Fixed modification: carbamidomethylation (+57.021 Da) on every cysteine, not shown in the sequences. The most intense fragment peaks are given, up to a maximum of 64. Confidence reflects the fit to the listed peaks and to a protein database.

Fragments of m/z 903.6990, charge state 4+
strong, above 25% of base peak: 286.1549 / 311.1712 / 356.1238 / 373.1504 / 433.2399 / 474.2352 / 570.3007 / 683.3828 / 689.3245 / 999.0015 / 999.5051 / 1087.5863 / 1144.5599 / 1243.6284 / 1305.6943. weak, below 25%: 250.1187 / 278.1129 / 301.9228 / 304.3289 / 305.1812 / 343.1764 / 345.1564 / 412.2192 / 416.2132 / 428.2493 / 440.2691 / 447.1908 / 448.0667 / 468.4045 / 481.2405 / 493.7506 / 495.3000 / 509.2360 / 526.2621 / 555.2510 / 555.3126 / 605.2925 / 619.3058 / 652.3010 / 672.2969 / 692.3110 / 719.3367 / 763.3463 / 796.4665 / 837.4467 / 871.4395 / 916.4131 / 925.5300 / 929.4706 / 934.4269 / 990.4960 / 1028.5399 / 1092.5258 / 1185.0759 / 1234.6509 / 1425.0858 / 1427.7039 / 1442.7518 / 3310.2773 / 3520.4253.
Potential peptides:
* SGAPVNYSTGPIVWGEPGTNGQHAFYQLIHQGTK - 99%
Molecular formula: C163H239N45O49
Explained intensity: 73%
Backbone bonds with an ion: 17 of 33
Residues the ladder does not order: S1-V5, S8-G10, P11-I12, W14-E16, P17-T19, N20-Q22, Y26-Q27, G32-K34
Peaks accounted for: 305.1812: y3, 433.2399: y4, 570.3007: y5, 683.3828: y6, 796.4665: y7, 1087.5863: y9, 1234.6509: y10, 1305.6943: y11, 1442.7518: y12, 871.4395: y15(2+), 999.0015: y18(2+), 1185.0759: y21(2+), 412.2192: b5, 526.2621: b6, 689.3245: b7, 934.4269: b10, 1144.5599: b12, 1243.6284: b13, 416.2132: y4-NH3, 990.4960: y18-NH3(2+), 509.2360: b6-NH3, 672.2969: b7-NH3, 916.4131: b10-H2O, 250.1187: NY-CO internal, 278.1129: NY internal, 286.1549: VW internal, 311.1712: PVN internal, 343.1764: VWG internal, 373.1504: WGE internal, 474.2352: PVNY internal, 555.2510: PGTNGQ internal, 999.5051: y18(2+) M+1

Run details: The proteins underwent trypsin digestion. MS instrument: Q Exactive.